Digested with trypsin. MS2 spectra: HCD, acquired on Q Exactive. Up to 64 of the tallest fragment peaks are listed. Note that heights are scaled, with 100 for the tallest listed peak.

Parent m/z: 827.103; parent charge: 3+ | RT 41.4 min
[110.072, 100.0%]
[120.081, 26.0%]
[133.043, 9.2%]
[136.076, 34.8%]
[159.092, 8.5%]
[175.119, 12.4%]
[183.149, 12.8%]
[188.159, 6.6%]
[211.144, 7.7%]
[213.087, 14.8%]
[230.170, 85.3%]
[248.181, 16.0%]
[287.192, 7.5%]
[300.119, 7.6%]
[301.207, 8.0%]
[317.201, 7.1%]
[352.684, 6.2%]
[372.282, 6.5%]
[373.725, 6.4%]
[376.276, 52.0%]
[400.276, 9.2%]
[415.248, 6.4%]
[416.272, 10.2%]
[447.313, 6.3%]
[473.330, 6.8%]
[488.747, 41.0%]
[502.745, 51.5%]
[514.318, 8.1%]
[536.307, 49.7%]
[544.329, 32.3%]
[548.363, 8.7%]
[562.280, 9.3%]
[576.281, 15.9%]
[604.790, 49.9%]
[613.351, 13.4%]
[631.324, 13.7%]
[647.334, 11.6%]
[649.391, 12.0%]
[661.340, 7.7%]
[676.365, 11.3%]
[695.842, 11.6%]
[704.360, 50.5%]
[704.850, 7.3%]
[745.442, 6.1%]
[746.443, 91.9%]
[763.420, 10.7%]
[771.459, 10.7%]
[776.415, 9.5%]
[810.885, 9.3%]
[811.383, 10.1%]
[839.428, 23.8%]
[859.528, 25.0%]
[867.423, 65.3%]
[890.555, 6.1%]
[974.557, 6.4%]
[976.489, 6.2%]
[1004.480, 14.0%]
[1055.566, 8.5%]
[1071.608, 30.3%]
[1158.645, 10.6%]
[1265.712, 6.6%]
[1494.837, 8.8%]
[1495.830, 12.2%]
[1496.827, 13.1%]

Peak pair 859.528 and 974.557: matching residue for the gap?
Observed 115.029, residue mass 115.027, matched to aspartate (D).

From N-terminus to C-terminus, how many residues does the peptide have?
17 amino acid residues.

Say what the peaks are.
| m/z | ion |
|---|---|
| 376.28 | y1 |
| 536.31 | y2 |
| 649.39 | y3 |
| 746.44 | y4 |
| 373.73 | y4^2 |
| 859.53 | y5 |
| 974.56 | y6 |
| 1071.61 | y7 |
| 1158.65 | y8 |
| 317.20 | b1 |
| 416.27 | b2 |
| 544.33 | b3 |
| 704.36 | b4 |
| 867.42 | b5 |
| 1004.48 | b6 |
| 502.75 | b6^2 |
| 576.28 | b7^2 |
| 604.79 | b8^2 |
| 704.85 | b10^2 |
| 810.89 | b12^2 |
| 695.84 | b10-18^2 |
| 676.37 | a4 |
| 839.43 | a5 |
| 976.49 | a6 |
| 183.15 | internal-LP-28 |
| 211.14 | internal-LP |
| 213.09 | internal-PD |
| 300.12 | internal-SPD |
| 110.07 | H immonium |
| 120.08 | F immonium |
| 133.04 | C(cam) immonium |
| 136.08 | Y immonium |
| 230.17 | intact tag |
| 811.38 | b12^2 isotope |

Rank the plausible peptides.
  (tmt)-SVQC(cam)YHFGLSPDLPIC(cam)K(tmt) 0.99

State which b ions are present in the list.
b1, b2, b3, b4, b5, b6, b7, b8, b10 and b12.

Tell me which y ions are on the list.
y1, y2, y3, y4, y5, y6, y7 and y8.